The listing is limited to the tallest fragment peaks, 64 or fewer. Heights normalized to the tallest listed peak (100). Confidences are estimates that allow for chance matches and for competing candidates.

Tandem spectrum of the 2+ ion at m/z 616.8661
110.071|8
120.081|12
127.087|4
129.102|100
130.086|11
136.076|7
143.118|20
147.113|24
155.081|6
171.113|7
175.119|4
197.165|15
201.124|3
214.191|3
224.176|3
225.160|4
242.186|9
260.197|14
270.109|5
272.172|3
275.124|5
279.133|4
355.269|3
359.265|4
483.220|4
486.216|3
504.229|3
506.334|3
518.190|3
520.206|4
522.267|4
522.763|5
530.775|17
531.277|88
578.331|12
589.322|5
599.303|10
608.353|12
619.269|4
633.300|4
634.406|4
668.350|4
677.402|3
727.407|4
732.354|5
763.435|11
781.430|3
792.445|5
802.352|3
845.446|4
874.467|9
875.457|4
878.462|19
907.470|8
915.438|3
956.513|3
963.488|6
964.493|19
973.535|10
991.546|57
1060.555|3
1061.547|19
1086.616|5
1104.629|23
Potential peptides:
1. KIIDEQFVLK (high, 99%)
Modifications: none
Formula: C58H97N13O16
Error: +0.0 ppm
Intensity explained: 50%
Bond coverage: 8 of 9
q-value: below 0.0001
Neutral mass: 1231.718 Da
Fragment annotation: 129.102 y1-H2O | 991.546 y8 | 147.113 y1 | 1104.629 y9 | 878.462 y7 | 260.197 y2 | 608.353 p-NH3^2+ | 120.081 immonium F | 130.086 y1-NH3 | 763.435 y6 | 973.535 b8 | 874.467 b7 | 242.186 b2 | 1086.616 b9 | 520.206 internal-DEQF | 359.265 y3 | 225.160 b2-NH3 | 956.513 b8-NH3 | 224.176 b2-H2O | 355.269 b3 | 214.191 a2 | 486.216 internal-IDEQ | 506.334 y4

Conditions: Biological source: Scophthalmus maximus. Recorded for this sample: material: liver lipid droplets; time: 48 hours post-injection; treatment: PBS injection (control). Enzymatic digestion was performed using trypsin. Acquisition details: instrument Q Exactive HF, fragmentation HCD.